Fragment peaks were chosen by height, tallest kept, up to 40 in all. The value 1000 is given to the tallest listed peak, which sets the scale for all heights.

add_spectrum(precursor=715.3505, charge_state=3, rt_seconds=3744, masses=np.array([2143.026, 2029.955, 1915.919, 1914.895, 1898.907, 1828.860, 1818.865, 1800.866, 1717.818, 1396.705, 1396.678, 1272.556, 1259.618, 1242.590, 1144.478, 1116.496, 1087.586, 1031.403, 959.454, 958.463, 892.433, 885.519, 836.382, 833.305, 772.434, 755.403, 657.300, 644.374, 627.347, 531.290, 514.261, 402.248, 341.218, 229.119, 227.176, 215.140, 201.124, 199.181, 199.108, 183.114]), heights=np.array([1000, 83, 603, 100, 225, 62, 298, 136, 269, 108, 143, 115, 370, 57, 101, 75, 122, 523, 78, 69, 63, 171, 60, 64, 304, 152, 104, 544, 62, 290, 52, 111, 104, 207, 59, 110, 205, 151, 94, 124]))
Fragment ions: 199.108 = int PT, 201.124 = a2, 229.119 = b2, 402.248 = y3, 514.261 = y4-17, 531.290 = y4, 627.347 = y5-17, 644.374 = y5, 657.300 = int PTGTYH, 755.403 = y6-17, 772.434 = y6, 885.519 = y7, 958.463 = y17^2, 1087.586 = y9, 1242.590 = y11-17, 1259.618 = y11, 1396.678 = y12, 1717.818 = y15, 1800.866 = y16-18, 1818.865 = y16, 1898.907 = b17, 1915.919 = y17
Peptide candidates:
1. IDPTGTYHGDSDLQLERIN	confident, 99%
Mods: none; Calculated mass: 2143.0182 Da; Error: +5.4 ppm; Intensity explained: 61%; Backbone bonds with an ion: 12 of 18; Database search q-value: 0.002; Precursor neutral mass: 2143.030 Da

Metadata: Species of origin: Homo sapiens. Conditions of this sample: extract: MHC class I immunoprecipitated peptides. Digestion: none; peptides measured without protease treatment. Acquisition was done on orbitrap.